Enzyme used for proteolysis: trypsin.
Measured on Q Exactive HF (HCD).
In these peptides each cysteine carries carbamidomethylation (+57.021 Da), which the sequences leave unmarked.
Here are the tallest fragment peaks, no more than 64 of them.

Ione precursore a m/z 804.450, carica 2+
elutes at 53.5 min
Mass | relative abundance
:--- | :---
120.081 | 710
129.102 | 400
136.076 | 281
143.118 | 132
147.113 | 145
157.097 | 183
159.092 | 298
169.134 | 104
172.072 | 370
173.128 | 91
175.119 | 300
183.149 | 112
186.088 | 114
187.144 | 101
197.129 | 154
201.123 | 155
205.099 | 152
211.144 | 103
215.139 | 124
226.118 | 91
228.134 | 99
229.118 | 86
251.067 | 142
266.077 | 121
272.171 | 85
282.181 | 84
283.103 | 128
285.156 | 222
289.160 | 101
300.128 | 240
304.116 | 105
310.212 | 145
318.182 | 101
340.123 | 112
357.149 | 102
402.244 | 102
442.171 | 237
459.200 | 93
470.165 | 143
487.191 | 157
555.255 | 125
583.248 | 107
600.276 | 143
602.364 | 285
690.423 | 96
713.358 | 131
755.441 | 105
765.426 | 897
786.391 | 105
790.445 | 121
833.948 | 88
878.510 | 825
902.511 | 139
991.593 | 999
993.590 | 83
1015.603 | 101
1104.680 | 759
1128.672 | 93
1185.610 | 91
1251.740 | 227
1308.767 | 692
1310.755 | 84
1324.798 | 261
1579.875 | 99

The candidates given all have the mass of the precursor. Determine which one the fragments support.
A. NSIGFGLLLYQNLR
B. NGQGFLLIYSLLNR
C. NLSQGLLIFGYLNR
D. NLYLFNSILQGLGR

B fits best. Totals of matched b and y ions: 2 for A, 13 for B, 4 for C and 3 for D.

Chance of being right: 99%
Ions assigned:
991.593: y8
765.426: y6
878.510: y7
1104.680: y9
120.081: immonium F
1308.767: y11
172.072: b2
175.119: y1
602.364: y5
136.076: immonium Y
300.128: b3
1251.740: y10
487.191: b5-NH3
201.123: int. SL
600.276: b6-NH3
713.358: b7-NH3
283.103: b3-NH3
186.088: int. GQ
340.123: b4-NH3
357.149: b4
402.244: y3
318.182: int. GFL
289.160: y2
228.134: int. LN
173.128: int. SL-CO